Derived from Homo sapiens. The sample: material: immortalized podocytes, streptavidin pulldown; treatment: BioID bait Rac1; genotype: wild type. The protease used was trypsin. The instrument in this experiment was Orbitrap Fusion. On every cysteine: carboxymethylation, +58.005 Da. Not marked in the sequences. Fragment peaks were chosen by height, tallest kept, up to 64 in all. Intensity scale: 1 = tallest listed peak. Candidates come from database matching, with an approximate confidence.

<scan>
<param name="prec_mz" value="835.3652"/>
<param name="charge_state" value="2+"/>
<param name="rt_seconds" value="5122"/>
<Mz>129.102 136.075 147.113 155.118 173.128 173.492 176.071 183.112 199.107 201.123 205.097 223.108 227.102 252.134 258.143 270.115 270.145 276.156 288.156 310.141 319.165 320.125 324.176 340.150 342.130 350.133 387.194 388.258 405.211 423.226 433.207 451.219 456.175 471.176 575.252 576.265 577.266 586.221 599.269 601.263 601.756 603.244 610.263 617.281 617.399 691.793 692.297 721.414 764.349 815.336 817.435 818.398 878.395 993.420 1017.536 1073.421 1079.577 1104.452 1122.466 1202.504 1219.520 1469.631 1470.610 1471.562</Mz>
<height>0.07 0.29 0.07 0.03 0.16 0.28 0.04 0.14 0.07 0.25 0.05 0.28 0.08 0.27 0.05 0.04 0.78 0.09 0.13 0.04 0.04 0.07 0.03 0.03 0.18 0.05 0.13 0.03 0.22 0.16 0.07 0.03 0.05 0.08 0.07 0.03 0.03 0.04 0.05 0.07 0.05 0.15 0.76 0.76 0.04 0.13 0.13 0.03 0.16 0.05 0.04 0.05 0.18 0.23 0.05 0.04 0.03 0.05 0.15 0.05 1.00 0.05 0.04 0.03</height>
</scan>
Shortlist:
1. ISSYPEDNFPDEEK	99%
PTMs: none; Chemical formula: C73H104N16O29; Mass error: +0.2 ppm; Share of listed intensity explained: 77%; Backbone bonds with an ion: 10 of 13; Neutral mass: 1668.716 Da; Residues the ladder does not order: I1-S2, P10-E12
Annotation: y1 = 147.113 | y2 = 276.156 | y5 = 617.281 | y6 = 764.349 | y7 = 878.395 | y8 = 993.420 | y9 = 1122.466 | y10 = 1219.520 | y10++ = 610.263 | y11++ = 691.793 | y12 = 1469.631 | b2 = 201.123 | b3 = 288.156 | b4 = 451.219 | y1-H2O = 129.102 | y2-H2O = 258.143 | y3-H2O = 387.194 | y5-H2O = 599.269 | y9-H2O = 1104.452 | y10-NH3 = 1202.504 | y10-H2O++ = 601.263 | y10-NH3++ = 601.756 | b2-H2O = 183.112 | b3-H2O = 270.145 | b4-H2O = 433.207 | a2 = 173.128 | a4 = 423.226 | internal PE-CO = 199.107 | internal PE = 227.102 | internal PED = 342.130 | internal PEDN = 456.175 | internal PDEE = 471.176 | internal PEDNF = 603.244 | immonium Y = 136.075 | y11++ M+1 = 692.297